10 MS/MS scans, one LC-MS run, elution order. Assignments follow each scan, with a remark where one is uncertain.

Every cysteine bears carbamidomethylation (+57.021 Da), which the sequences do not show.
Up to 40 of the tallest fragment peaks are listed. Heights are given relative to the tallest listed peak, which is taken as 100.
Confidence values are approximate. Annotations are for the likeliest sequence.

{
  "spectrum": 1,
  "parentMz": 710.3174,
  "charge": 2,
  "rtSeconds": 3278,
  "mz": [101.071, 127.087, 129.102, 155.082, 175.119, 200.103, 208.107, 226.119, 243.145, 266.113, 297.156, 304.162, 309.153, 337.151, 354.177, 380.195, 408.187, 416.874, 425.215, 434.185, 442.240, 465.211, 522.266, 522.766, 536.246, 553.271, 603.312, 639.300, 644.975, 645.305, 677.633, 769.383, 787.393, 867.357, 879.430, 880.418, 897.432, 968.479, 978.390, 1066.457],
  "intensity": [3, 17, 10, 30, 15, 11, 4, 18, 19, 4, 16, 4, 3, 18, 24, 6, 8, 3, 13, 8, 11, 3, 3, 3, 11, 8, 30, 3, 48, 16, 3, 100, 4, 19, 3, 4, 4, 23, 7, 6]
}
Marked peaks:
175.119,y1 +R
304.162,y2 +E
603.312,y5 +PTT
867.357,y7 +PS(ph)
434.185,y7++
1066.457,y9 +AQ
155.082,b2 +GP
226.119,b3 +A
354.177,b4 +Q
425.215,b5 +A
553.271,b6 +Q
769.383,y7-H3PO4
978.390,y8-NH3
968.479,y9-H3PO4
208.107,b3-H2O
337.151,b4-NH3
408.187,b5-NH3
536.246,b6-NH3
127.087,a2
200.103,int. AQ
297.156,int. PAQ
101.071,Imm-Q
Matches: {"GPAQAQPS(ph)PTTER": "99%"}
Elemental formula: C55H91N18O24P
Mass error: +0.8 ppm
Explained intensity: 72%
Bonds covered: 8 of 12
Protein's organism: Homo sapiens

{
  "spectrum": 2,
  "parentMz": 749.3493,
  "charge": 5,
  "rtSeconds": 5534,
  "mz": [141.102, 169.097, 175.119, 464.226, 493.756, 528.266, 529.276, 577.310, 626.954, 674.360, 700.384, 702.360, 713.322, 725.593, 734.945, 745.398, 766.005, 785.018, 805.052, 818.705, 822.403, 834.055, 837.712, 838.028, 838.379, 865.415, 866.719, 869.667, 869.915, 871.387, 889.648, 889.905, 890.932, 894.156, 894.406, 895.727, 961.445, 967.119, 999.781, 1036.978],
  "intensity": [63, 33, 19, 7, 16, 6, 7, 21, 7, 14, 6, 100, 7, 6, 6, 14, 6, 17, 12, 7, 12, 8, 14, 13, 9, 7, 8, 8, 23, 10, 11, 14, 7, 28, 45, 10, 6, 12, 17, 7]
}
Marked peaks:
175.119,y1 +R
702.360,y14++
871.387,y18++
626.954,y19+++ +H
713.322,y22+++ +SAT
766.005,y24+++ +SA
785.018,y25+++ +G
818.705,y26+++ +T
837.712,y27+++ +G
866.719,y28+++ +S
895.727,y29+++ +S
999.781,y33+++
734.945,y39^5
169.097,b2 +AP
745.398,b7
493.756,b10++ +PSG
529.276,b11++ +A
822.403,y18-H3PO4++
890.932,y19-H3PO4++
141.102,a2
464.226,int. PQTH
577.310,int. PQTHL
674.360,int. PPQTHL
Matches: {"APPQTHLPSGASSGTGSASATHGGGS(ph)PPGTRGPGASVHDR picked at isotope +1": "90%"}
Elemental formula: C150H238N53O58P
Explained intensity: 66%
Bonds covered: 15 of 39
Protein's organism: Homo sapiens

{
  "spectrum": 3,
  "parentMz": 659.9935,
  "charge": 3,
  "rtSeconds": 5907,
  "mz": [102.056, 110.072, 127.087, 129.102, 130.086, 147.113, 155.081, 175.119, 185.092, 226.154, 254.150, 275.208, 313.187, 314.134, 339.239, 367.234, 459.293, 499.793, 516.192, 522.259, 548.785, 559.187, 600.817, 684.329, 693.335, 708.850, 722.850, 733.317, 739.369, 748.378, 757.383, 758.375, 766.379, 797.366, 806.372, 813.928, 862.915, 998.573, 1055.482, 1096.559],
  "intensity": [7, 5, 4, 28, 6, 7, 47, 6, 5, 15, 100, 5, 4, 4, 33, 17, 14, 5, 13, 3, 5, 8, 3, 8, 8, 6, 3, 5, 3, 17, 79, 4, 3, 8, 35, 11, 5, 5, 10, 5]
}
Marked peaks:
147.113,y1 +K
275.208,y2 +K
459.293,y4 +PS
1096.559,y10
548.785,y10++
806.372,y15++
862.915,y16++ +I
155.081,b2 +PG
254.150,b3 +V
367.234,b4 +I
129.102,y1-H2O
130.086,y1-NH3
998.573,y10-H3PO4
499.793,y10-H3PO4++
600.817,y12-H3PO4++
757.383,y15-H3PO4++
797.366,y15-H2O++
813.928,y16-H3PO4++
127.087,a2
226.154,a3
339.239,a4
185.092,int. PS
313.187,int. PSK
314.134,int. PSE
516.192,int. PSESN(deam)
102.056,Imm-E
Matches: {"PGVIPSESN(deam)GLS(ph)RGSPSKK": "90%"}
Elemental formula: C80H137N24O32P
Mass error: +0.9 ppm
Explained intensity: 84%
Bonds covered: 7 of 18
Protein's organism: Homo sapiens

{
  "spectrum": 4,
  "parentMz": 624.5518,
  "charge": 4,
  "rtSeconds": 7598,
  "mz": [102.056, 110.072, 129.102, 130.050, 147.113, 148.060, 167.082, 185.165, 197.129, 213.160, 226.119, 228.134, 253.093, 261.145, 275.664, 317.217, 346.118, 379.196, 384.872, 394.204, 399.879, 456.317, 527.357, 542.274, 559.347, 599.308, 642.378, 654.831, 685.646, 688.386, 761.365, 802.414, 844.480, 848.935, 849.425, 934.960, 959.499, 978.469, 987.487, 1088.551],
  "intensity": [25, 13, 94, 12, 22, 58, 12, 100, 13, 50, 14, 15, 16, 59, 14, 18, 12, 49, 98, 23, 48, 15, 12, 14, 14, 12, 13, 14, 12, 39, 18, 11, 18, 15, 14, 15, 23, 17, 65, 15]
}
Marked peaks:
147.113,y1 +K
317.217,y3 +GL
559.347,y5 +LE
688.386,y6 +E
844.480,y8 +GV
959.499,y9 +D
1088.551,y10 +E
129.102,y1-H2O
542.274,b10-H3PO4++
654.831,b12-H3PO4++
102.056,Imm-E
Matches: {"KIKNENTEGS(ph)PQEDGVELEGLK picked at isotope +1": "80%", "KIKNENT(ph)EGSPQEDGVELEGLK picked at isotope +1": "10%"}
Protein's organism: Homo sapiens

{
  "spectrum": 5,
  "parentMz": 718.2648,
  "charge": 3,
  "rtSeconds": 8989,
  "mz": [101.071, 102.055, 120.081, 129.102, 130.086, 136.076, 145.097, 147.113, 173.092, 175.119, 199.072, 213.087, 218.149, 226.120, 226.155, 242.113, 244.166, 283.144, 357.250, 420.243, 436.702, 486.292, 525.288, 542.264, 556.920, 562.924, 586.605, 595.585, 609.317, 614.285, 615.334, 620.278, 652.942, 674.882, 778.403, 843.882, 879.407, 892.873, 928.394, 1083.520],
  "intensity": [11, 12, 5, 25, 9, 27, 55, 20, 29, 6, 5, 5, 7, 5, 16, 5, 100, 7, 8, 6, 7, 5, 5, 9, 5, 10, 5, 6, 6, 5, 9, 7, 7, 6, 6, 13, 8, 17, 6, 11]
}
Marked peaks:
147.113,y1 +K
244.166,y2 +P
357.250,y3 +I
486.292,y4 +E
615.334,y5 +E
778.403,y6 +Y
173.092,b2 +TA
129.102,y1-H2O
130.086,y1-NH3
226.155,y2-H2O
242.113,b3-H3PO4
145.097,a2
102.055,Imm-E
136.076,Imm-Y
Matches: {"TAS(ph)ETRS(ph)EGS(ph)EYEEIPK": "45%", "TAS(ph)ET(ph)RSEGS(ph)EYEEIPK": "20%", "TAS(ph)ET(ph)RS(ph)EGSEYEEIPK": "15%", "TASET(ph)RS(ph)EGS(ph)EYEEIPK": "10%"}
Protein's organism: Homo sapiens

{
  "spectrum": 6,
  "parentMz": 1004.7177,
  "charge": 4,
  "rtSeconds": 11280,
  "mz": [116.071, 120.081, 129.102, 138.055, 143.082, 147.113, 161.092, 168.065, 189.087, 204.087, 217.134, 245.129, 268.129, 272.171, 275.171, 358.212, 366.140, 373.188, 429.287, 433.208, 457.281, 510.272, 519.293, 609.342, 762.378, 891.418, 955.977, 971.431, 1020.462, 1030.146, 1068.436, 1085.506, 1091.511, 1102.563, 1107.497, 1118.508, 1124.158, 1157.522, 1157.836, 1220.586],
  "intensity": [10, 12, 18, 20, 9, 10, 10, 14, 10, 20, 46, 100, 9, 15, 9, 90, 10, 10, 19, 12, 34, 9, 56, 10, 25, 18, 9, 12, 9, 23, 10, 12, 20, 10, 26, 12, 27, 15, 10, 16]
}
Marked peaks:
147.113,y1 +K
275.171,y2 +Q
519.293,y4 +PF
762.378,y7 +GGE
891.418,y8 +E
1020.462,y9 +E
1107.497,y10 +S
1220.586,y11 +L
1124.158,y30+++
189.087,b2 +ST
433.208,b4 +PF
129.102,y1-H2O
268.129,b3-H2O
161.092,a2
358.212,int. PFI
373.188,int. PFQ
457.281,int. PFIV
120.081,Imm-F
Matches: {"STPFIVPSS(ph)PTEQEGRQDKPMDTSVLSEEGGEPFQK picked at isotope +1": "45%", "STPFIVPS(ph)SPTEQEGRQDKPMDTSVLSEEGGEPFQK picked at isotope +1": "15%", "STPFIVPSSPTEQEGRQDKPMDTS(ph)VLSEEGGEPFQK picked at isotope +1": "10%", "STPFIVPSSPTEQEGRQDKPMDT(ph)SVLSEEGGEPFQK picked at isotope +1": "5%", "another sequence or form": "25%"}
Protein's organism: Homo sapiens

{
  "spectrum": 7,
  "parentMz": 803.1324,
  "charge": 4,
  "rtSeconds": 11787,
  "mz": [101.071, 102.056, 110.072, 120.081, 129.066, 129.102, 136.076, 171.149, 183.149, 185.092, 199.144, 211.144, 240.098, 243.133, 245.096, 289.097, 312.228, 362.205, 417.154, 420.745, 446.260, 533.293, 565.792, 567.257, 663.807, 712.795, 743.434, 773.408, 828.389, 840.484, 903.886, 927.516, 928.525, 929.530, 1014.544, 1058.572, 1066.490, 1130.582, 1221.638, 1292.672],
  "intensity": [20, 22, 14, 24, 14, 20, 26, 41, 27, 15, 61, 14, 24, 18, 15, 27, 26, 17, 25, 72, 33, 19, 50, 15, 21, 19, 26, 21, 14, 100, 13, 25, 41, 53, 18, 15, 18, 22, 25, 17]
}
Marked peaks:
446.260,y4
533.293,y5 +S
743.434,y7 +PL
840.484,y8 +P
420.745,y8++
927.516,y9 +S
1014.544,y10 +S
289.097,b2 +CQ
417.154,b3 +Q
712.795,b11++
129.102,y1-H2O
663.807,b11-H3PO4++
903.886,b15-H2O++
101.071,Imm-Q
102.056,Imm-E
928.525,y9 isotope
Matches: {"CQQPRT(ph)PS(ph)PLVLEGTIEQSSPPLSPTTK picked at isotope +1": "90%"}
Elemental formula: C131H220N36O51P2S
Explained intensity: 46%
Bonds covered: 9 of 27
Protein's organism: Homo sapiens

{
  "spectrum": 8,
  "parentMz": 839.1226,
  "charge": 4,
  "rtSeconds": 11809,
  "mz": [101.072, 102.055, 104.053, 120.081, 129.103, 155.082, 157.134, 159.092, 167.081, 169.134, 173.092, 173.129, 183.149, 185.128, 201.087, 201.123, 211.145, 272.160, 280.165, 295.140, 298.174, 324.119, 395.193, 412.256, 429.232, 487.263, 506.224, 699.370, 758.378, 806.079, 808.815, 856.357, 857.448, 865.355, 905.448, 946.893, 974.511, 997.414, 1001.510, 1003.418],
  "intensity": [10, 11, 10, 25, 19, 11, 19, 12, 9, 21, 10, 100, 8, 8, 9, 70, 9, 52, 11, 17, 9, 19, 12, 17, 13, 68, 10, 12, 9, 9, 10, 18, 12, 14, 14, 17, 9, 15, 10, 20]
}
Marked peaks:
487.263,y5
856.357,y8 +STT(ph)
1003.418,y9 +F
201.123,b2 +TV
272.160,b3 +A
758.378,y8-H3PO4
905.448,y9-H3PO4
173.129,a2
155.082,int. PG
157.134,int. AI-CO
183.149,int. LP-CO
185.128,int. AI
211.145,int. LP
101.072,Imm-Q
120.081,Imm-F
Matches: {"TVAISDAAQLPHDYCTT(ph)PGGTLFSTT(ph)PGGTR picked at isotope +1": "20%", "TVAISDAAQLPHDYCTT(ph)PGGTLFS(ph)TTPGGTR picked at isotope +1": "10%", "TVAISDAAQLPHDYCT(ph)TPGGTLFSTT(ph)PGGTR picked at isotope +1": "5%", "another sequence or form": "65%"}

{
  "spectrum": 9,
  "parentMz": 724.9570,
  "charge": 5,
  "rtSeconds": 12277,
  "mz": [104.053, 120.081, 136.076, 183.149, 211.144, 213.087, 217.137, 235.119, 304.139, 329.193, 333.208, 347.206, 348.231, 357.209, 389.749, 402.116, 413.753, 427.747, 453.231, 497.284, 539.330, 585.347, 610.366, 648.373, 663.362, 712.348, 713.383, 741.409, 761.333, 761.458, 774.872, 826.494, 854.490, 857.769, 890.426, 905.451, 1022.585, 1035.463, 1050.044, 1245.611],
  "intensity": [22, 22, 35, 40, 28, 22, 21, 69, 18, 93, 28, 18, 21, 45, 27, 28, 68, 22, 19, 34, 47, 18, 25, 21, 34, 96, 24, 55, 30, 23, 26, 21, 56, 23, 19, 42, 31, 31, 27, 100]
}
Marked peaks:
329.193,y3 +PGR
539.330,y5 +PI
761.333,y13++
497.284,b4
610.366,b5 +I
741.409,b6 +M
854.490,b7 +L
427.747,b7++
1050.044,b18++
1022.585,y10-H3PO4
712.348,y13-H3PO4++
826.494,a7
183.149,int. LP-CO
211.144,int. LP
213.087,int. PD
235.119,int. PH
402.116,int. PHS(ph)
585.347,int. PLFAR
104.053,Imm-M
120.081,Imm-F
136.076,Imm-Y
Matches: {"RKPDIMLPLFARPGMYPDPHS(ph)PFAVS(ph)PIPGR picked at isotope +1": "90%"}
Elemental formula: C160H249N43O45P2S2
Explained intensity: 57%
Bonds covered: 7 of 30
Protein's organism: Homo sapiens

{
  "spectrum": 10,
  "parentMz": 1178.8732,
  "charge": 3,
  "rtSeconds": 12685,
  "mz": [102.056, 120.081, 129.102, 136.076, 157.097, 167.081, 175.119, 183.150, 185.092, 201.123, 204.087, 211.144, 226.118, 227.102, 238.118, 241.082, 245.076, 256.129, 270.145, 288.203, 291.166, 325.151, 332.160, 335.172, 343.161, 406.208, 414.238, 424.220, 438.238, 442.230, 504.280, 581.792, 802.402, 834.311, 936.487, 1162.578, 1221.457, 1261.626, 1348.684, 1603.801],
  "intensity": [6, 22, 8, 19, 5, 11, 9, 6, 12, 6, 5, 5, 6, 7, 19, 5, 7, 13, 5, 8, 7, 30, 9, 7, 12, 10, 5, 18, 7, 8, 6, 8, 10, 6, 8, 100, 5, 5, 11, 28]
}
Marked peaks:
175.119,y1 +R
288.203,y2 +L
504.280,y4 +SE
936.487,y8
1162.578,y10 +PE
581.792,y10++
1348.684,y12 +SV
1603.801,y15 +PSA
802.402,y15++
332.160,b3-H2O
1221.457,b12-H3PO4
157.097,int. PS-CO
167.081,int. PS-H2O
183.150,int. PL-CO
185.092,int. PS
201.123,int. LS
211.144,int. PL
227.102,int. PE
238.118,int. PSA-H2O
256.129,int. PSA
343.161,int. PSAS
442.230,int. PSASV
102.056,Imm-E
136.076,Imm-Y
Matches: {"YSVEASS(ph)PGHGS(ph)PLSSLLPSASVPESMTISELR picked at isotope +2": "35%", "YSVEAS(ph)SPGHGS(ph)PLSSLLPSASVPESMTISELR picked at isotope +2": "10%", "YS(ph)VEASSPGHGS(ph)PLSSLLPSASVPESMTISELR picked at isotope +2": "10%", "YSVEAS(ph)S(ph)PGHGSPLSSLLPSASVPESMTISELR picked at isotope +2": "5%", "another sequence or form": "40%"}

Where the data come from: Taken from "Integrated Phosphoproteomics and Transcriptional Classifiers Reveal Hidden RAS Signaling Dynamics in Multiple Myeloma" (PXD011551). Species: Homo sapiens. Sample conditions: health: multiple myeloma; strain: MM.1S; extract: phosphopeptide enrichment (Fe3+-IMAC). Enzyme: trypsin. For these measurements the instrument was Q Exactive Plus and fragmentation was done by HCD.